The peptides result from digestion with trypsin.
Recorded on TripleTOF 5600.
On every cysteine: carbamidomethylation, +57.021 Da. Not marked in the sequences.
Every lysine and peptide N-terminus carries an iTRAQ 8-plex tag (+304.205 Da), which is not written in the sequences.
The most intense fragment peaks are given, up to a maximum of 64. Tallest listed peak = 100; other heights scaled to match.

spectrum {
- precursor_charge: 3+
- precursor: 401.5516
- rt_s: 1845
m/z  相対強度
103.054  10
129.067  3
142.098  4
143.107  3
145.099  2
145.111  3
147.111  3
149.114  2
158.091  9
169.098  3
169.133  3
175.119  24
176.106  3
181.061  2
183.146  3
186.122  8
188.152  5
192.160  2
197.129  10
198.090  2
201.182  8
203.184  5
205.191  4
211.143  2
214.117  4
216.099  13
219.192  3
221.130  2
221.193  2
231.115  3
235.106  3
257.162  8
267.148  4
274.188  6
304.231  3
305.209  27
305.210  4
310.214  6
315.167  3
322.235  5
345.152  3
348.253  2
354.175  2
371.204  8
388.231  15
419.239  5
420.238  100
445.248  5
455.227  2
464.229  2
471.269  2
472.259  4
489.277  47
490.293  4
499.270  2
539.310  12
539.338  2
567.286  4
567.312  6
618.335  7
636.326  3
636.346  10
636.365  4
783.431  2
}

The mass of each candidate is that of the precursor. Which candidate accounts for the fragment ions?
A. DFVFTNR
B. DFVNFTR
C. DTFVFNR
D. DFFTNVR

Choose D, DFFTNVR. Matching the b and y ions to the spectrum gives 4 for A, 4 for B, 2 for C and 7 for D.

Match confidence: secure, 99%
Fragment matches:
158.091	y1-NH3+
175.119	y1+
186.122	internal-NV-CO
214.117	internal-NV
216.099	internal-TN
257.162	y2-NH3+
274.188	y2+
305.210	tag ion
315.167	internal-TNV
371.204	y3-NH3+
388.231	y3+
420.238	b1+
471.269	y4-H2O+
489.277	y4+
539.310	a2+
567.312	b2+
618.335	y5-H2O+
636.346	y5+